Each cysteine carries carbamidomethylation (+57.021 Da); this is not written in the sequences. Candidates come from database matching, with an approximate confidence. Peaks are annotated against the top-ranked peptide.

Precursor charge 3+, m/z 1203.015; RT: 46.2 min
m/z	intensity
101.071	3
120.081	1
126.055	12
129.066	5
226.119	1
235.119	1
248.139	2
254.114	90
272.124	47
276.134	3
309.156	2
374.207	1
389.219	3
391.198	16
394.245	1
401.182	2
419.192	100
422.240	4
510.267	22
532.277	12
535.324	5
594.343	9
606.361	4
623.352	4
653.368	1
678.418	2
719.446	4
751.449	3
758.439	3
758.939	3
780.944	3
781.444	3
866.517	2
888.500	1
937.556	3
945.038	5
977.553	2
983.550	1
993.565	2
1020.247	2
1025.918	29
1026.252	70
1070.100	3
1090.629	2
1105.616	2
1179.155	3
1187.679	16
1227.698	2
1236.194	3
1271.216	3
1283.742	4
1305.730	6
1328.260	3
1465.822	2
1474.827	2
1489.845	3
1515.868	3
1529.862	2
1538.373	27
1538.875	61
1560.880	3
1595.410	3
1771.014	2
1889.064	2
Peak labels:
* 101.07 = Imm-Q
* 120.08 = Imm-F
* 235.12 = int. PH
* 248.14 = int. QF-CO
* 254.11 = b2-H2O
* 272.12 = b2
* 276.13 = int. QF
* 309.16 = int. PPN
* 374.21 = int. IPY
* 389.22 = int. QFL
* 391.20 = a3
* 401.18 = b3-H2O
* 419.19 = b3
* 422.24 = int. LPPN
* 510.27 = y4
* 532.28 = b4
* 535.32 = int. PPNLL
* 594.34 = y10++
* 606.36 = int. PPNLLA
* 623.35 = y5
* 678.42 = int. PPLEKL
* 751.45 = y6
* 780.94 = y13++
* 781.44 = y13++ M+1
* 993.57 = y8
* 1070.10 = y18++
* 1090.63 = y9
* 1105.62 = y19++
* 1179.16 = y20++
* 1187.68 = y10
* 1271.22 = y22++
* 1283.74 = y11-NH3
* 1489.85 = y26++
* 1529.86 = y27-NH3++
* 1538.37 = y27++
* 1538.88 = y27++ M+1
* 1560.88 = y13
* 1771.01 = y15
Matches: {"[Acetyl]-TQFLPPNLLALFAPRDPIPYLPPLEKLPHEK": "99%"}
Modifications: acetylation on the N-terminus
Elemental formula: C174H268N40O43
Backbone bonds with an ion: 16 of 30
Neutral mass: 3606.023 Da
Order not fixed by the main ion series: T1-Q2, P6-L9, A10-L11, P14-D16, P17-I18, P19-L21, L24-E25, P28-K31

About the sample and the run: Sampled organism(s): Homo sapiens. Conditions of this sample: clinical group: histologically normal; time: fetal; material: ovary; extract: basic reversed-phase peptide fractionation; method: basic reversed-phase fractionation, LTQ Orbitrap Velos; fraction: 04. Protein digestion was performed with trypsin. MS2 fragmentation method: HCD.